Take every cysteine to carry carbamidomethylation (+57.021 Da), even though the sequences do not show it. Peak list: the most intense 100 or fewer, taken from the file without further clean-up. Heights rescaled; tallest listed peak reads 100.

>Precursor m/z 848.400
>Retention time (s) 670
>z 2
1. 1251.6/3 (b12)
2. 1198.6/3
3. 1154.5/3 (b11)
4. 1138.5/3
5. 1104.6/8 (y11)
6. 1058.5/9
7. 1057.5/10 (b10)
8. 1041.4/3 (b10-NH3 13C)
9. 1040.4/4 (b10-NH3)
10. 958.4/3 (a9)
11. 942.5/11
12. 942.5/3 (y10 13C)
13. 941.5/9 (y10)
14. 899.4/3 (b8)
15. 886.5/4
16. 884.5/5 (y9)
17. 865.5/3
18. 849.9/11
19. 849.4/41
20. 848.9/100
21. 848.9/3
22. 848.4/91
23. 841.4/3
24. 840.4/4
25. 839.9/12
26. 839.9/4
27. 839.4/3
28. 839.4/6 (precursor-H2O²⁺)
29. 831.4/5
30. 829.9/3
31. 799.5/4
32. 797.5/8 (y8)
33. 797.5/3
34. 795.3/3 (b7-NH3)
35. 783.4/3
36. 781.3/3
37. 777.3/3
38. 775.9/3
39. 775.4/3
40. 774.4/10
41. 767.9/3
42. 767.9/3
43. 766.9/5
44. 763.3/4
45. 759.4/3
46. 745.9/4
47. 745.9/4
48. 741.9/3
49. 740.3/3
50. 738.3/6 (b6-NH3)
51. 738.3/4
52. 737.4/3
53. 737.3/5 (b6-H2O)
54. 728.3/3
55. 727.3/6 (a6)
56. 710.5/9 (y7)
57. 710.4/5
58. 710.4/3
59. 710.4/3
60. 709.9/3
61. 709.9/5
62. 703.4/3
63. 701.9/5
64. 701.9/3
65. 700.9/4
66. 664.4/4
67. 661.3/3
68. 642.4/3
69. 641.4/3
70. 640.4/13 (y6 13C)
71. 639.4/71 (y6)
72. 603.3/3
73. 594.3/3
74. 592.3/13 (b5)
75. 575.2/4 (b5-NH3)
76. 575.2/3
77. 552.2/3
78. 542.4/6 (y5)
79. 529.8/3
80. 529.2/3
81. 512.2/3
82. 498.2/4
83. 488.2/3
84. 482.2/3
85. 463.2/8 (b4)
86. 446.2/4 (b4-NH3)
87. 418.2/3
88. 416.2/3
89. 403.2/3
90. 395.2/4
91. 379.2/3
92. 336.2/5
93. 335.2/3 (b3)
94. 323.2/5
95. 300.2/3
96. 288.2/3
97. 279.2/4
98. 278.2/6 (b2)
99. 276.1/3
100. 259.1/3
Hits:
1) YNGQEYGSSAPPQLGK, near certain, 99%
Modifications: none; Formula: C74H110N20O26; Monoisotopic mass: 1694.7900 Da; Explained intensity: 31%; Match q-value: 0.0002; Protein: Mitochondrial outer membrane protein OM45 (OM45, P16547); Protein positions: 40-55; Protein's organism: Saccharomyces cerevisiae; Peptide ends: one end was not made by the enzyme; Order taken from the database: Y1-N2, Q13-K16

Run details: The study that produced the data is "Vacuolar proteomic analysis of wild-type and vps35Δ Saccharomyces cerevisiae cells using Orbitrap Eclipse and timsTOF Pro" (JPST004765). The origin of the sample is Saccharomyces cerevisiae. The sample: strain: BY4741; material: isolated vacuoles; genotype: wild type; time: stationary phase. Proteins were proteolysed with trypsin. Low-resolution MS/MS; allow 0.5 m/z on fragment masses.